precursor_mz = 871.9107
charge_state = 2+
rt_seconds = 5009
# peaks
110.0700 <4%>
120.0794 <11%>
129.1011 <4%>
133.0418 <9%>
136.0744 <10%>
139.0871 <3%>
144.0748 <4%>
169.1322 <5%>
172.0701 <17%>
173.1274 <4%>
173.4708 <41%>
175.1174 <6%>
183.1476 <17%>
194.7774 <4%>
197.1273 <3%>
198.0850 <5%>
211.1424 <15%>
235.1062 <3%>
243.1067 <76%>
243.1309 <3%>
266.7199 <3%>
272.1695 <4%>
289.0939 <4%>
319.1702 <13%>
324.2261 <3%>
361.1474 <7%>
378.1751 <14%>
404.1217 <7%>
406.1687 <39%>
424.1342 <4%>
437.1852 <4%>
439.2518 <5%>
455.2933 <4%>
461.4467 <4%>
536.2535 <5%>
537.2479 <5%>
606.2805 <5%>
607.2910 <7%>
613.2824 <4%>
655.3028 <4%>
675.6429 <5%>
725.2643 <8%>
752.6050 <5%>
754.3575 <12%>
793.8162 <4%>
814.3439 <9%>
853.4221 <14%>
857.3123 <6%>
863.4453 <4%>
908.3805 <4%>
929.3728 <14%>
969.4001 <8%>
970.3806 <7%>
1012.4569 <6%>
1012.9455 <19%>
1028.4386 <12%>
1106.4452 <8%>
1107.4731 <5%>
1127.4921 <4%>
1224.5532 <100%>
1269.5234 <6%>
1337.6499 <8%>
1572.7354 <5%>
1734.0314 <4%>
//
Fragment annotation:
- 133.0418: Imm-C(cam)
- 136.0744: Imm-Y
- 144.0748: a1+
- 169.1322: int(PV-CO)
- 172.0701: b1+
- 175.1174: y1+
- 183.1476: int(LP-CO)
- 197.1273: int(PV)
- 211.1424: int(LP)
- 235.1062: int(AY)
- 243.1067: b2+
- 378.1751: a3+
- 406.1687: b3+
- 814.3439: y6+
- 929.3728: y7+
- 1028.4386: y8+
- 1224.5532: y10+
- 1337.6499: y11+
Top hit: (+43.01)-QAYLPVVDYNTC(+57.02)TR [0.90]
Modified residues: carbamylation on the N-terminus and carbamidomethylation on C12
Elemental formula: C75H115N21O25S
Calculated monoisotopic mass: 1741.8094 Da
Mass error: -1.4 ppm
Intensity explained: 54%
Cleavages seen: 8 of 13
Protein's organism: Labeo rohita
Observed mass: 1741.807 Da
Residues whose order the peaks leave open: P5-V6, Y9-T13

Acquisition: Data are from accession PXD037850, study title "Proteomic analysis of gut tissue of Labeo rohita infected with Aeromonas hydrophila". Organism of origin: Labeo rohita. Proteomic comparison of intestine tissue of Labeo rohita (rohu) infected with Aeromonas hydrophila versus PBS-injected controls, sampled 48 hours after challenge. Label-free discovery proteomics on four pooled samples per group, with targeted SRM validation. The sample: material: intestine tissue; treatment: vehicle (PBS injection); time: 48 hours post infection. The digestion used trypsin. The spectra come from Orbitrap Fusion, and fragmentation was by HCD.